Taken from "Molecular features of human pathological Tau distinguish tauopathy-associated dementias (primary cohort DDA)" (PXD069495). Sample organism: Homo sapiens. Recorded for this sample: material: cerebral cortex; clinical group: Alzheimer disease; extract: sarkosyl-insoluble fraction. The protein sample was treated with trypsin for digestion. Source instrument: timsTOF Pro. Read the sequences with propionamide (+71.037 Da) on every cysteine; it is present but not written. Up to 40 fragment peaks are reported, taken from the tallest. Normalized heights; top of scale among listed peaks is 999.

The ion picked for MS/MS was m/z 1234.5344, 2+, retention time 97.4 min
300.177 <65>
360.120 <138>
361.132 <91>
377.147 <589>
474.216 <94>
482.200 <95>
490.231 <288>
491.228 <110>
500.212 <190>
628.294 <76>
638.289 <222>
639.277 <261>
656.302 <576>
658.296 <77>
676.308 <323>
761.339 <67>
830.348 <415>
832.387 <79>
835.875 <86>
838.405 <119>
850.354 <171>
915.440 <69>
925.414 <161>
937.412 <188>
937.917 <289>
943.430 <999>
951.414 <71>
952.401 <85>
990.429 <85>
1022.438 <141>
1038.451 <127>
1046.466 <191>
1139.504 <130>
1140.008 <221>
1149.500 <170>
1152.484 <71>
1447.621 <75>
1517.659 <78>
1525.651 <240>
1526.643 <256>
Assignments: 361.132 = internal CW, 377.147 = y3, 474.216 = internal CWL, 482.200 = b5-H2O, 490.231 = y4, 500.212 = b5, 638.289 = b7-H2O, 639.277 = b7-NH3, 656.302 = b7, 658.296 = y5-H2O, 676.308 = y5, 830.348 = b8, 850.354 = y6, 915.440 = a9, 925.414 = b9-H2O, 943.430 = b9, 951.414 = y7, 1022.438 = y8, 1517.659 = b14, 1525.651 = y12, 1526.643 = y12 isotope
ID: EQGGQGVCLPNYEATCWLWGD
Confidence: 0.99
Not ruled out: none found
Modifications: only the fixed ones
Molecular formula: C108H154N28O35S2
Cleavages seen: 10 of 20
Protein's organism: Homo sapiens